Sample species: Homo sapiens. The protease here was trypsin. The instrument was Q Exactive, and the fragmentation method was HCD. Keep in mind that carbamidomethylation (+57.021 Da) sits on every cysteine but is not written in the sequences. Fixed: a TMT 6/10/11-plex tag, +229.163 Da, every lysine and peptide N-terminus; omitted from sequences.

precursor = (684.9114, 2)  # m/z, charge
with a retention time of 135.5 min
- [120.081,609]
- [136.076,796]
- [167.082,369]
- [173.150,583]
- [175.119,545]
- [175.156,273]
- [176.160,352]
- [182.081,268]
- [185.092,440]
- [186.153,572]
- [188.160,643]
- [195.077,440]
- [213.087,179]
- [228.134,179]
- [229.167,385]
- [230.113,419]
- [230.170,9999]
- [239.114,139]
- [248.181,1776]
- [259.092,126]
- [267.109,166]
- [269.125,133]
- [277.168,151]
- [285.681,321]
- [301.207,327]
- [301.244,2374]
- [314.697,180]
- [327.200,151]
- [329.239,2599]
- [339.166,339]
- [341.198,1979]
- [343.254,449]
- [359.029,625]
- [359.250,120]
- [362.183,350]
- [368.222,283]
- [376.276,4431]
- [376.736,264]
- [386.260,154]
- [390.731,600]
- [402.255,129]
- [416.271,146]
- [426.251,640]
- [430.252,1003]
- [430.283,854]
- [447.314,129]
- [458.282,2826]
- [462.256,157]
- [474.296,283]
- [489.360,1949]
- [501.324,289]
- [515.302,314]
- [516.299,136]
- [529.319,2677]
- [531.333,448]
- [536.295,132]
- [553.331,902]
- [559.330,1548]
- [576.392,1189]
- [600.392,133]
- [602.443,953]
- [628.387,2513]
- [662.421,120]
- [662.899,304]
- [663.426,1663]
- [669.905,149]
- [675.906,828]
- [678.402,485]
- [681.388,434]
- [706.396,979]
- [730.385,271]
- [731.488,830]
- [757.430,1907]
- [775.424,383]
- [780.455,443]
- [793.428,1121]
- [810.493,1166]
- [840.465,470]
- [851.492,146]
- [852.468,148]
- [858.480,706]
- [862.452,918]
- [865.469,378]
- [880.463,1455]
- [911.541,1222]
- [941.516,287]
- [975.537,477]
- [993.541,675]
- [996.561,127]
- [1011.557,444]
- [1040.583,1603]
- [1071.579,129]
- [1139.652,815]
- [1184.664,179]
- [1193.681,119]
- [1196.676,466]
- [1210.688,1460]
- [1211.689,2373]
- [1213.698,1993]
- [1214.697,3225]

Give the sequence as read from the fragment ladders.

Precursor m/z 684.9114 at 2+ works out to 1367.808 Da neutral mass.

Beginning at water plus a proton (19.018), read the y ions from the C-terminus:
y1 376.276: +357.258 = K(+229.16)
y2 489.360: +113.084 = L/I
y3 576.392: +87.032 = S
y4 663.426: +87.034 = S
y5 810.493: +147.067 = F
y6 911.541: +101.048 = T
y7 1040.583: +129.042 = E
The whole peptide (MH+) lies 328.23 above the last y ion, matching V with the terminal +229.16

b series, read from the N-terminus, starting from a proton (1.007):
b1 329.239: +328.232 = V with the terminal +229.16
b2 458.282: +129.043 = E
b3 559.330: +101.048 = T
b4 706.396: +147.066 = F
b5 793.428: +87.032 = S
b6 880.463: +87.035 = S
b7 993.541: +113.078 = L/I
What remains between the final b ion and the whole peptide (MH+, less water)? 357.26 = K(+229.16)

Matched to VETFSSLK, 1367.807 Da calc. The masses do not tell L from I, so that choice is not read from the ladders.

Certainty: high
Ions assigned: 376.28 [y1], 489.36 [y2], 576.39 [y3], 663.43 [y4], 810.49 [y5], 911.54 [y6], 1040.58 [y7], 329.24 [b1], 458.28 [b2], 559.33 [b3], 706.40 [b4], 793.43 [b5], 880.46 [b6], 993.54 [b7], 359.25 [y1-17], 775.42 [b5-18], 862.45 [b6-18], 975.54 [b7-18], 301.24 [a1], 430.28 [a2], 531.33 [a3], 678.40 [a4], 852.47 [a6], 675.91 [parent-18^2], 120.08 [F immonium], 230.17 [whole tag]